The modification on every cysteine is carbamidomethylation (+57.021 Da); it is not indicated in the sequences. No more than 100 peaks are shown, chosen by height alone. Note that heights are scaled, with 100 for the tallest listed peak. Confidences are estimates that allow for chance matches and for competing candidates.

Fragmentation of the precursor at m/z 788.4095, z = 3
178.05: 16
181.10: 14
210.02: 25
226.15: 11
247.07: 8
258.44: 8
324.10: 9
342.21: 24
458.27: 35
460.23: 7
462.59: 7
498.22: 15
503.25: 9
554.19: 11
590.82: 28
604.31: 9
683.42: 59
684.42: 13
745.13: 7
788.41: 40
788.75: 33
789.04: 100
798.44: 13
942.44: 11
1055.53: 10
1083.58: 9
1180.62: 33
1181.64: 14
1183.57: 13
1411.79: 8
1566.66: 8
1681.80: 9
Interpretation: YCTELKFLQPGEVDPKPVSR
Estimated confidence: probable, 90%
Other candidates: none found
Elemental formula: C106H167N27O32S; Calculated mass: 2362.1991 Da; Bonds covered: 8 of 19; Stretches of unproven order: Y1-C2, T3-E4, L5-F7, L8-Q9, G11-V13, P15-K16, P17-R20
What each peak is: 226.15 int PK, 324.10 b2, 342.21 y6(2+), 458.27 y4, 498.22 int PGEVD, 554.19 b4, 590.82 y11(2+), 683.42 y6, 684.42 y6 iso1, 798.44 y7, 942.44 b7, 1083.58 y10, 1183.57 b9

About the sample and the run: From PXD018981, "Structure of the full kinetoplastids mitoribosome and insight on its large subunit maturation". Organisms in this study: Leishmania tarentolae and Trypanosoma cruzi cruzi. Proteins were cut into peptides with trypsin. Analysis was carried out on Q Exactive.